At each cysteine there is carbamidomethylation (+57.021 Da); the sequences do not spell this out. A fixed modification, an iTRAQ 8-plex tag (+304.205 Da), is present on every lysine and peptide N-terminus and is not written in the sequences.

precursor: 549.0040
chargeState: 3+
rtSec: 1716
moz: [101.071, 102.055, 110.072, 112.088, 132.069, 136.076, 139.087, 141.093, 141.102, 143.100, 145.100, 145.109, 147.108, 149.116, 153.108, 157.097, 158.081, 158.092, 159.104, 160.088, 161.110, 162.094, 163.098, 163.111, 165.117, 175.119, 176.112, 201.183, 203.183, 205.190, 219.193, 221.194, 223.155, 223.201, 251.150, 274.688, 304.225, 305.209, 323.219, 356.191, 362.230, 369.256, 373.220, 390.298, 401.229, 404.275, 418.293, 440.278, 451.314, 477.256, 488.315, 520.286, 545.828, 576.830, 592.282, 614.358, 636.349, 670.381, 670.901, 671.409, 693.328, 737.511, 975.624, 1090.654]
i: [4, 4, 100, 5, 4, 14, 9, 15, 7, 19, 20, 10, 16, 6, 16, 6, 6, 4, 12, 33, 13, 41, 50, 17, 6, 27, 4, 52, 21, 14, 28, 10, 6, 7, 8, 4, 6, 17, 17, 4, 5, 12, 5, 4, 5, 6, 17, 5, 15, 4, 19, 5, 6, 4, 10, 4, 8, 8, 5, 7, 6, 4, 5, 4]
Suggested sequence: LHN[Deamidated]GKLPTR (confidence 99%)
Modified residues: deamidation on N3 | Molecular formula: C59[13C]14H125N21[15N]2O19 | Calculated mass: 1643.9932 Da | Error: -1.9 ppm | Backbone bonds with an ion: 5 of 8 | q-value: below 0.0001 | Protein's organism: Homo sapiens | Order not shown by the fragments: G4-L6, P7-T8
Peak identities: {"y1 +R": 175.119, "y3 +PT": 373.220, "y6 +GKL": 975.624, "y6^2": 488.315, "y7 +N[Deamidated]": 1090.654, "y7^2": 545.828, "y8^2 +H": 614.358, "b1 +L": 418.293, "b3 +HN[Deamidated]": 670.381, "y1-NH3": 158.092, "y3-NH3": 356.191, "a1": 390.298, "imm(H)": 110.072, "imm(R-NH3)": 112.088}

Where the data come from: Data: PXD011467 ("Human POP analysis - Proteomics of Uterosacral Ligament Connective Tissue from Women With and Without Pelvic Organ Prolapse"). Origin (species): Homo sapiens. Experimental condition: material: uterosacral ligament connective tissue. The proteins underwent trypsin digestion. The measurements were made on Q Exactive.